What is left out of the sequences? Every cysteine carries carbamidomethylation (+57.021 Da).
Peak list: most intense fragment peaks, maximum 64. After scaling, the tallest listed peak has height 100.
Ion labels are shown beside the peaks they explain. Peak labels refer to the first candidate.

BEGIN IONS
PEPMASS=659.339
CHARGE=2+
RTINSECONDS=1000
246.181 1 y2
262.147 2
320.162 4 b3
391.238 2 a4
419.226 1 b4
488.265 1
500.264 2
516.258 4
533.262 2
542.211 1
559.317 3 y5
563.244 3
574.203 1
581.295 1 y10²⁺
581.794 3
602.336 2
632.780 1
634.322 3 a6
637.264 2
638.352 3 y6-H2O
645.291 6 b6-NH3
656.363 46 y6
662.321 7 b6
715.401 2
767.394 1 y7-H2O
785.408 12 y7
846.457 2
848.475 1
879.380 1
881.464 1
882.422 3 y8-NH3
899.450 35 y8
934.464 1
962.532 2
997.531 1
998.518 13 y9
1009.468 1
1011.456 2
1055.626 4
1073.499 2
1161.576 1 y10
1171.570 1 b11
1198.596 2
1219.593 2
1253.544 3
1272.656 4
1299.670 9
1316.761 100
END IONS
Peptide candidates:
1. VGYVNEPPTDVK	0.99
PTMs: none | Monoisotopic mass: 1316.6612 Da | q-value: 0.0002

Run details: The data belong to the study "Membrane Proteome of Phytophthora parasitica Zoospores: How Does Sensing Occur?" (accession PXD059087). Sample from Phytophthora nicotianae. Recorded for this sample: material: zoospore flagella membrane fraction; time: zoospore stage; medium: V8 liquid medium, then 2% water agar for 7 days, zoospores released in water; extract: membrane-enriched (Mem-PER), SDS-PAGE gel band in-gel tryptic digest. Peptides were produced with trypsin as the protease. MS instrument: timsTOF Pro.